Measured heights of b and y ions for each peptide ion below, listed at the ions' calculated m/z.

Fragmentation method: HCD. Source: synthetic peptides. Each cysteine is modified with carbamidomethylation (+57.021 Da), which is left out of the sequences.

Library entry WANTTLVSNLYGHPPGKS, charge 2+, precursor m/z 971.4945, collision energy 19
m/z: 258.124; Int: 58 b(2)
m/z: 388.219; Int: 54 y(4)
m/z: 473.214; Int: 48 b(4)
m/z: 485.272; Int: 999 y(5)
m/z: 574.262; Int: 62 b(5)
m/z: 622.331; Int: 81 y(6)
m/z: 679.352; Int: 218 y(7)
m/z: 687.346; Int: 86 b(6)
m/z: 786.414; Int: 131 b(7)
m/z: 842.416; Int: 100 y(8)
m/z: 842.936; Int: 159 y(16)^2
m/z: 873.446; Int: 58 b(8)
m/z: 918.973; Int: 342 b(17)^2
m/z: 1069.542; Int: 77 y(10)
m/z: 1156.575; Int: 370 y(11)
m/z: 1255.643; Int: 303 y(12)
m/z: 1263.637; Int: 85 b(11)
m/z: 1368.727; Int: 159 y(13)
m/z: 1457.717; Int: 658 b(13)
m/z: 1469.775; Int: 100 y(14)

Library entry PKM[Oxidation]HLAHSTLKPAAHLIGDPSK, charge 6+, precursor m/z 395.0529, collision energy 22
m/z: 147.113; Int: 127 y(1)
m/z: 166.102; Int: 242 y(3)^2
m/z: 223.616; Int: 15 y(4)^2
m/z: 226.155; Int: 34 b(2)
m/z: 234.145; Int: 235 y(2)
m/z: 255.628; Int: 25 b(4)^2
m/z: 277.815; Int: 91 b(7)^3
m/z: 308.669; Int: 26 y(6)^2
m/z: 312.170; Int: 18 b(5)^2
m/z: 331.198; Int: 999 y(3)
m/z: 340.508; Int: 16 b(9)^3
m/z: 347.689; Int: 15 b(6)^2
m/z: 365.211; Int: 30 y(7)^2
m/z: 369.205; Int: 95 y(11)^3
m/z: 416.218; Int: 108 b(7)^2
m/z: 420.901; Int: 35 b(11)^3
m/z: 433.740; Int: 31 y(8)^2
m/z: 446.225; Int: 23 y(4)
m/z: 449.598; Int: 14 y(13)^3
m/z: 469.259; Int: 27 y(9)^2
m/z: 483.280; Int: 19 y(14)^3
m/z: 500.610; Int: 70 b(14)^3
m/z: 503.246; Int: 527 y(5)
m/z: 504.777; Int: 16 y(10)^2
m/z: 512.291; Int: 40 y(15)^3
m/z: 546.296; Int: 829 b(15)^3
m/z: 553.304; Int: 76 y(11)^2
m/z: 566.800; Int: 72 b(10)^2
m/z: 583.991; Int: 155 b(16)^3
m/z: 616.330; Int: 65 y(6)
m/z: 630.848; Int: 29 b(11)^2
m/z: 679.035; Int: 25 b(19)^3
m/z: 679.374; Int: 56 b(12)^2

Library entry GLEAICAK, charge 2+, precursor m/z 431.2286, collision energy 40
m/z: 147.113; Int: 519 y(1)
m/z: 171.113; Int: 366 b(2)
m/z: 218.150; Int: 384 y(2)
m/z: 300.155; Int: 23 b(3)
m/z: 378.181; Int: 999 y(3)
m/z: 491.265; Int: 199 y(4)
m/z: 562.302; Int: 207 y(5)
m/z: 691.344; Int: 151 y(6)

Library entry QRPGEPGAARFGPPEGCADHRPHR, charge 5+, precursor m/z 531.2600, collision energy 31
m/z: 175.119; Int: 115 y(1)
m/z: 284.646; Int: 86 b(5)^2
m/z: 285.167; Int: 64 b(2)
m/z: 351.699; Int: 999 y(5)^2
m/z: 361.683; Int: 25 b(7)^2
m/z: 369.174; Int: 36 y(9)^3
m/z: 397.201; Int: 47 b(8)^2
m/z: 408.879; Int: 110 b(12)^3
m/z: 409.212; Int: 95 y(6)^2
m/z: 439.241; Int: 56 b(4)
m/z: 444.731; Int: 36 y(7)^2
m/z: 476.890; Int: 37 y(12)^3
m/z: 524.746; Int: 55 y(8)^2
m/z: 553.257; Int: 400 y(9)^2
m/z: 568.284; Int: 635 b(5)
m/z: 612.815; Int: 712 b(12)^2
m/z: 617.778; Int: 149 y(10)^2
m/z: 620.633; Int: 93 y(16)^3
m/z: 644.312; Int: 160 y(17)^3
m/z: 663.319; Int: 609 y(18)^3
m/z: 666.305; Int: 424 y(11)^2
m/z: 695.670; Int: 473 y(19)^3
m/z: 702.391; Int: 61 y(5)
m/z: 774.389; Int: 37 b(15)^2
m/z: 802.900; Int: 32 b(16)^2
m/z: 864.432; Int: 32 b(9)

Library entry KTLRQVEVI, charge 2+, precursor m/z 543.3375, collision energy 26
m/z: 132.102; Int: 79 y(1)
m/z: 230.150; Int: 9 b(2)
m/z: 231.170; Int: 129 y(2)
m/z: 314.200; Int: 4 b(5)^2
m/z: 360.213; Int: 17 y(3)
m/z: 363.735; Int: 23 b(6)^2
m/z: 428.256; Int: 379 b(7)^2
m/z: 477.790; Int: 999 b(8)^2
m/z: 499.335; Int: 8 b(4)
m/z: 627.394; Int: 18 b(5)
m/z: 726.462; Int: 82 b(6)
m/z: 743.441; Int: 19 y(6)
m/z: 855.505; Int: 260 b(7)
m/z: 856.525; Int: 137 y(7)
m/z: 954.573; Int: 125 b(8)
m/z: 957.573; Int: 166 y(8)

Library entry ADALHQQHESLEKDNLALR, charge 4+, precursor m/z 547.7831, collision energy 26
m/z: 175.119; Int: 45 y(1)
m/z: 187.071; Int: 192 b(2)
m/z: 258.108; Int: 251 b(3)
m/z: 288.203; Int: 66 y(2)
m/z: 351.201; Int: 17 y(6)^2
m/z: 359.240; Int: 298 y(3)
m/z: 371.193; Int: 44 b(4)
m/z: 415.248; Int: 45 y(7)^2
m/z: 451.217; Int: 201 b(8)^2
m/z: 472.324; Int: 128 y(4)
m/z: 475.588; Int: 125 y(12)^3
m/z: 479.769; Int: 29 y(8)^2
m/z: 496.579; Int: 9 b(13)^3
m/z: 508.251; Int: 81 b(5)
m/z: 515.739; Int: 275 b(9)^2
m/z: 518.274; Int: 42 y(13)^3
m/z: 534.922; Int: 135 b(14)^3
m/z: 536.311; Int: 56 y(9)^2
m/z: 559.255; Int: 62 b(10)^2
m/z: 560.960; Int: 115 y(14)^3
m/z: 572.936; Int: 52 b(15)^3
m/z: 579.828; Int: 480 y(10)^2
m/z: 586.367; Int: 140 y(5)
m/z: 606.647; Int: 999 y(15)^3
m/z: 610.631; Int: 33 b(16)^3
m/z: 615.797; Int: 30 b(11)^2
m/z: 634.310; Int: 28 b(17)^3
m/z: 636.310; Int: 26 b(6)
m/z: 644.341; Int: 575 y(16)^3
m/z: 644.349; Int: 575 y(11)^2
m/z: 668.020; Int: 594 y(17)^3
m/z: 672.004; Int: 14 b(18)^3
m/z: 680.318; Int: 127 b(12)^2
m/z: 701.394; Int: 96 y(6)
m/z: 706.363; Int: 339 y(18)^3
m/z: 712.878; Int: 67 y(12)^2
m/z: 744.365; Int: 48 b(13)^2
m/z: 764.369; Int: 56 b(7)
m/z: 776.908; Int: 15 y(13)^2
m/z: 801.879; Int: 51 b(14)^2
m/z: 829.489; Int: 27 y(7)
m/z: 840.937; Int: 40 y(14)^2
m/z: 958.532; Int: 14 y(8)

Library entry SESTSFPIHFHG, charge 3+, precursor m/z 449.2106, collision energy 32
m/z: 213.098; Int: 556 y(2)
m/z: 217.082; Int: 649 b(2)
m/z: 249.116; Int: 50 y(4)^2
m/z: 304.114; Int: 41 b(3)
m/z: 305.658; Int: 16 y(5)^2
m/z: 354.185; Int: 647 y(6)^2
m/z: 360.167; Int: 358 y(3)
m/z: 427.719; Int: 166 y(7)^2
m/z: 471.235; Int: 27 y(8)^2
m/z: 497.226; Int: 586 y(4)
m/z: 521.759; Int: 22 y(9)^2
m/z: 565.275; Int: 24 y(10)^2
m/z: 610.310; Int: 163 y(5)
m/z: 707.362; Int: 999 y(6)
m/z: 854.431; Int: 122 y(7)
m/z: 941.463; Int: 151 y(8)
m/z: 1042.510; Int: 12 y(9)

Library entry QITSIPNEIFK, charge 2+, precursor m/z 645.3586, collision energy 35
m/z: 147.113; Int: 331 y(1)
m/z: 242.150; Int: 232 b(2)
m/z: 294.181; Int: 159 y(2)
m/z: 343.198; Int: 47 b(3)
m/z: 374.205; Int: 65 y(6)^2
m/z: 407.265; Int: 93 y(3)
m/z: 536.308; Int: 64 y(4)
m/z: 747.404; Int: 999 y(6)
m/z: 860.488; Int: 96 y(7)
m/z: 947.520; Int: 153 y(8)
m/z: 1048.567; Int: 289 y(9)

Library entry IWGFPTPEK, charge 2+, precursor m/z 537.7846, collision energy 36
m/z: 147.113; Int: 108 y(1)
m/z: 276.155; Int: 44 y(2)
m/z: 300.171; Int: 143 b(2)
m/z: 357.192; Int: 97 b(3)
m/z: 373.208; Int: 999 y(3)
m/z: 474.256; Int: 83 y(4)
m/z: 571.309; Int: 462 y(5)
m/z: 718.377; Int: 93 y(6)
m/z: 775.398; Int: 548 y(7)
m/z: 961.478; Int: 197 y(8)